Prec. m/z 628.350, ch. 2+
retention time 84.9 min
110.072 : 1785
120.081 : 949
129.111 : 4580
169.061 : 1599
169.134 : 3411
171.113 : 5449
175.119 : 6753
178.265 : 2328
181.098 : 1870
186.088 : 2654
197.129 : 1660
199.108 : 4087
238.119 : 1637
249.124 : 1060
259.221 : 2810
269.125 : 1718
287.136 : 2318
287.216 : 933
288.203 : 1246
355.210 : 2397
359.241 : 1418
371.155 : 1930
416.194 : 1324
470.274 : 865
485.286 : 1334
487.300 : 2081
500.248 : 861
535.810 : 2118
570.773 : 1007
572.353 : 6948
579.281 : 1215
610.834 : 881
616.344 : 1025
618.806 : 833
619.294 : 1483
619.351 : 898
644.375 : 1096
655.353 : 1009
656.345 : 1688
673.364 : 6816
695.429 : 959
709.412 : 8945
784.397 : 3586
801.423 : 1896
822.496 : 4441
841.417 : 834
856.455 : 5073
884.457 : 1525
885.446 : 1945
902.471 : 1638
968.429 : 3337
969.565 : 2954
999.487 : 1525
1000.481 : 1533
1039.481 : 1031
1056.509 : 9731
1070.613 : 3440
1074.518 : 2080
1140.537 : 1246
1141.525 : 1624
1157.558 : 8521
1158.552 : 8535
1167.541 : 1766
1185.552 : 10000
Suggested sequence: GQTFLHGGLGIR (secure, 99%)
Elemental formula: C56H90N18O15; Calculated monoisotopic mass: 1254.6833 Da; Intensity explained: 31%; Backbone bonds with an ion: 7 of 11; Protein match: Metalloprotease protein (RHE_CH04027, Q2K315); Location: 321-332; Species: Rhizobium etli; Observed mass: 1254.685 Da; Stretches of unproven order: G1-Q2, G7-G10
Marked peaks:
y7: 709.41
y6: 572.35
y1: 175.12
y8: 822.50
y10: 1070.61
y9: 969.57
b2: 186.09
y7 2+: 355.21
b3: 287.14
y10 2+: 535.81
immonium H: 110.07
b3-H2O: 269.13
b2-NH3: 169.06
y9 2+: 485.29
b4-H2O: 416.19
y2: 288.20
immonium F: 120.08
precursor-H2O 2+: 619.35

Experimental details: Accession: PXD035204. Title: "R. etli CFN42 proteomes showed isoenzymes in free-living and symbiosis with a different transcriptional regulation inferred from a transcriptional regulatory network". This sample is of Rhizobium etli CFN 42 origin. Recorded for this sample: strain: CFN42; material: free-living cells; setting: free-living culture; time: 6 h growth; medium: minimal medium with ammonium chloride and succinate. Proteins were digested with trypsin. Data were collected with HCD fragmentation on LTQ.